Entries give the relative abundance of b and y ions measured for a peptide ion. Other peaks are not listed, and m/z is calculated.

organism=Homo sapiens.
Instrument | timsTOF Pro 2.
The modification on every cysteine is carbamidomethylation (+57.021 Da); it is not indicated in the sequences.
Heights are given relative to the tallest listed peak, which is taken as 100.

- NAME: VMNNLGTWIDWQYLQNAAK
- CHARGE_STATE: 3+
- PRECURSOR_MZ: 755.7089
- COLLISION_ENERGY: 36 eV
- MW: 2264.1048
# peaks
ion 231.116: 53 "b2+"
ion 345.159: 52 "b3+"
ion 403.230: 95 "y4+"
ion 404.222: 42 "y7++"
ion 459.202: 15 "b4+"
ion 468.251: 100 "y8++"
ion 531.289: 52 "y5+"
ion 572.286: 70 "b5+"
ion 629.308: 58 "b6+"
ion 644.373: 80 "y6+"
ion 730.355: 48 "b7+"
ion 807.436: 69 "y7+"
ion 916.435: 32 "b8+"
ion 935.495: 60 "y8+"
ion 1029.519: 25 "b9+"
ion 1083.526: 49 "y18++"
ion 1144.546: 34 "b10+"
ion 1236.601: 62 "y10+"
ion 1330.625: 26 "b11+"
ion 1349.685: 20 "y11+"

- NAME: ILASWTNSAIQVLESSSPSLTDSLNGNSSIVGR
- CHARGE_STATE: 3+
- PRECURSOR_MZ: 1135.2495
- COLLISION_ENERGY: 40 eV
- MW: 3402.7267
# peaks
ion 331.209: 61 "y3+"
ion 531.325: 30 "y5+"
ion 618.357: 35 "y6+"
ion 732.400: 37 "y7+"
ion 808.916: 82 "y16++"
ion 873.446: 15 "b8+"
ion 895.948: 59 "y18++"
ion 903.464: 51 "y9+"
ion 939.464: 73 "y19++"
ion 944.484: 35 "b9+"
ion 1003.985: 100 "y20++"
ion 1016.548: 9 "y10+"
ion 1060.527: 64 "y21++"
ion 1284.695: 19 "b12+"
ion 1397.779: 36 "b13+"
ion 1510.252: 36 "y29++"
ion 1526.821: 21 "b14+"

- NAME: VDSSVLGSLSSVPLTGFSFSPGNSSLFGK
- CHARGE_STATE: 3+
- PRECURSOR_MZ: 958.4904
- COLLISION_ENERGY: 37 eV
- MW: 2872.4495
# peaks
ion 204.134: 69 "y2+"
ion 351.203: 67 "y3+"
ion 453.738: 78 "y9++"
ion 464.287: 26 "y4+"
ion 497.254: 79 "y10++"
ion 551.319: 50 "y5+"
ion 601.319: 51 "b6+"
ion 614.304: 72 "y12++"
ion 638.351: 51 "y6+"
ion 658.341: 49 "b7+"
ion 716.349: 70 "y14++"
ion 745.373: 22 "b8+"
ion 766.873: 63 "y15++"
ion 809.415: 32 "y8+"
ion 823.415: 39 "y16++"
ion 858.457: 46 "b9+"
ion 871.941: 100 "y17++"
ion 906.468: 97 "y9+"
ion 945.489: 23 "b10+"
ion 993.500: 85 "y10+"
ion 1008.507: 60 "y20++"
ion 1131.589: 39 "b12+"
ion 1137.076: 50 "y23++"
ion 1140.568: 8 "y11+"
ion 1228.642: 59 "b13+"
ion 1431.690: 60 "y14+"
ion 1532.738: 49 "y15+"

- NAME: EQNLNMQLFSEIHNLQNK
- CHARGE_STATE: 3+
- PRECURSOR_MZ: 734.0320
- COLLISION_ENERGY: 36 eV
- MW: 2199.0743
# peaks
ion 261.156: 81 "y2+"
ion 372.151: 58 "b3+"
ion 377.204: 63 "y6++"
ion 389.214: 33 "y3+"
ion 485.235: 41 "b4+"
ion 502.298: 49 "y4+"
ion 615.317: 100 "y10++"
ion 616.341: 49 "y5+"
ion 671.859: 53 "y11++"
ion 730.319: 13 "b6+"
ion 753.400: 38 "y6+"
ion 792.877: 54 "b13++"
ion 801.409: 57 "y13++"
ion 849.899: 45 "b14++"
ion 858.377: 26 "b7+"
ion 858.430: 62 "y14++"
ion 866.484: 7 "y7+"
ion 914.972: 14 "y15++"
ion 971.461: 39 "b8+"
ion 971.994: 51 "y16++"
ion 995.527: 36 "y8+"
ion 1027.492: 49 "b17++"
ion 1036.023: 7 "y17++"
ion 1082.559: 43 "y9+"
ion 1229.627: 32 "y10+"
ion 1342.711: 36 "y11+"
ion 1601.810: 25 "y13+"

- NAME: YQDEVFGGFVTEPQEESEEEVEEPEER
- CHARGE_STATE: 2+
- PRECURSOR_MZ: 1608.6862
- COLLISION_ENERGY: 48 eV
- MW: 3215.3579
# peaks
ion 530.257: 30 "y4+"
ion 659.299: 43 "y5+"
ion 788.342: 100 "y6+"
ion 896.378: 46 "b8+"
ion 1016.453: 25 "y8+"
ion 1142.515: 33 "b10+"

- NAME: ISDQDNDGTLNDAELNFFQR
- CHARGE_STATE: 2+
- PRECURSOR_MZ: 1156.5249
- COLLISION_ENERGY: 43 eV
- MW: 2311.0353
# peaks
ion 444.209: 79 "b4+"
ion 450.246: 66 "y3+"
ion 597.314: 51 "y4+"
ion 711.357: 100 "y5+"
ion 788.306: 53 "b7+"
ion 824.441: 45 "y6+"
ion 845.327: 79 "b8+"
ion 1024.521: 44 "y8+"
ion 1139.548: 83 "y9+"
ion 1253.591: 70 "y10+"
ion 1366.675: 25 "y11+"
ion 1488.609: 40 "b14+"

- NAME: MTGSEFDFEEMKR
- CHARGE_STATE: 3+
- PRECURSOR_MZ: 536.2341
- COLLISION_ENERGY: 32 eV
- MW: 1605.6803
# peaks
ion 233.095: 88 "b2+"
ion 434.254: 100 "y3+"
ion 551.255: 66 "y8++"
ion 563.297: 65 "y4+"
ion 659.293: 35 "y10++"
ion 687.803: 87 "y11++"
ion 692.340: 74 "y5+"
ion 768.287: 43 "b7+"
ion 839.408: 21 "y6+"
ion 954.435: 14 "y7+"
ion 1101.503: 56 "y8+"
ion 1317.578: 19 "y10+"

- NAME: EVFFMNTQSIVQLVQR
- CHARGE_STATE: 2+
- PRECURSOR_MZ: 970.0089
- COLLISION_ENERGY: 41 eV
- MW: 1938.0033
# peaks
ion 376.187: 96 "b3+"
ion 402.246: 100 "y3+"
ion 515.330: 58 "y4+"
ion 523.255: 82 "b4+"
ion 643.389: 47 "y5+"
ion 654.296: 41 "b5+"
ion 742.457: 100 "y6+"
ion 768.339: 40 "b6+"
ion 855.541: 68 "y7+"
ion 869.386: 59 "b7+"
ion 942.573: 95 "y8+"
ion 997.445: 69 "b8+"
ion 1070.632: 56 "y9+"
ion 1084.477: 56 "b9+"
ion 1171.679: 76 "y10+"
ion 1197.561: 47 "b10+"
ion 1285.722: 47 "y11+"

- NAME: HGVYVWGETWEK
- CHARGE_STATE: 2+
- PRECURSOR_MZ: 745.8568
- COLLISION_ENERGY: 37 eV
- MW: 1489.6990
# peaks
ion 276.155: 100 "y2+"
ion 457.219: 92 "b4+"
ion 556.288: 68 "b5+"
ion 749.346: 73 "y6+"
ion 928.431: 31 "b8+"
ion 935.426: 34 "y7+"
ion 1029.479: 79 "b9+"
ion 1034.494: 53 "y8+"
ion 1197.557: 26 "y9+"
ion 1215.558: 69 "b10+"
ion 1344.601: 70 "b11+"

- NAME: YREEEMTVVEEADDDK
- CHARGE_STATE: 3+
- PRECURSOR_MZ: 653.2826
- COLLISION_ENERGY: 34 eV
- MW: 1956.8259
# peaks
ion 411.162: 93 "y7++"
ion 492.194: 44 "y4+"
ion 563.231: 15 "y5+"
ion 578.257: 51 "b4+"
ion 692.273: 32 "y6+"
ion 707.299: 100 "b5+"
ion 821.316: 28 "y7+"
ion 838.340: 39 "b6+"
ion 897.889: 48 "y15++"
ion 920.384: 56 "y8+"
ion 939.388: 25 "b7+"
ion 1019.453: 65 "y9+"
ion 1038.456: 85 "b8+"
ion 1120.500: 16 "y10+"
ion 1137.525: 38 "b9+"

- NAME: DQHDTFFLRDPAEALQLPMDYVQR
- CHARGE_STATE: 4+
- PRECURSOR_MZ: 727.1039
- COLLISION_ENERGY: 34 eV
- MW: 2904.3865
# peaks
ion 303.178: 57 "y2+"
ion 402.246: 34 "y3+"
ion 454.718: 58 "y7++"
ion 496.179: 33 "b4+"
ion 511.260: 15 "y8++"
ion 565.309: 32 "y4+"
ion 597.226: 22 "b5+"
ion 680.336: 22 "y5+"
ion 686.818: 27 "b11++"
ion 722.336: 46 "b12++"
ion 786.857: 53 "b13++"
ion 811.377: 23 "y6+"
ion 822.376: 100 "b14++"
ion 878.918: 34 "b15++"
ion 908.429: 58 "y7+"
ion 942.947: 18 "b16++"
ion 1004.447: 24 "b8+"
ion 1021.514: 13 "y8+"
ion 1149.572: 5 "y9+"
ion 1275.575: 27 "b10+"

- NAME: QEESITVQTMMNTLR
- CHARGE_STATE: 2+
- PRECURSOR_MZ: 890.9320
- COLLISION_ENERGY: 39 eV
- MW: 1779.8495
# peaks
ion 258.108: 41 "b2+"
ion 387.151: 43 "b3+"
ion 389.251: 29 "y3+"
ion 474.183: 100 "b4+"
ion 503.294: 60 "y4+"
ion 587.267: 37 "b5+"
ion 634.334: 36 "y5+"
ion 688.315: 32 "b6+"
ion 765.375: 52 "y6+"
ion 787.383: 18 "b7+"
ion 866.422: 31 "y7+"
ion 915.442: 49 "b8+"
ion 994.481: 45 "y8+"
ion 1016.490: 20 "b9+"
ion 1093.549: 45 "y9+"
ion 1194.597: 22 "y10+"
ion 1278.570: 40 "b11+"
ion 1307.681: 19 "y11+"
ion 1394.713: 28 "y12+"
ion 1523.756: 18 "y13+"

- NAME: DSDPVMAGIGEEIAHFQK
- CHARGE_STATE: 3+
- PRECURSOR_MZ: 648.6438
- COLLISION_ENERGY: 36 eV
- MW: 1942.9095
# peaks
ion 318.093: 39 "b3+"
ion 415.146: 24 "b4+"
ion 422.240: 21 "y3+"
ion 559.299: 24 "y4+"
ion 614.820: 34 "y11++"
ion 630.336: 25 "y5+"
ion 650.338: 61 "y12++"
ion 715.858: 41 "y13++"
ion 743.420: 34 "y6+"
ion 765.393: 12 "y14++"
ion 813.919: 49 "y15++"
ion 872.462: 8 "y7+"
ion 1001.505: 11 "y8+"
ion 1058.526: 100 "y9+"
ion 1171.611: 23 "y10+"
ion 1228.632: 24 "y11+"
ion 1299.669: 17 "y12+"
ion 1430.710: 4 "y13+"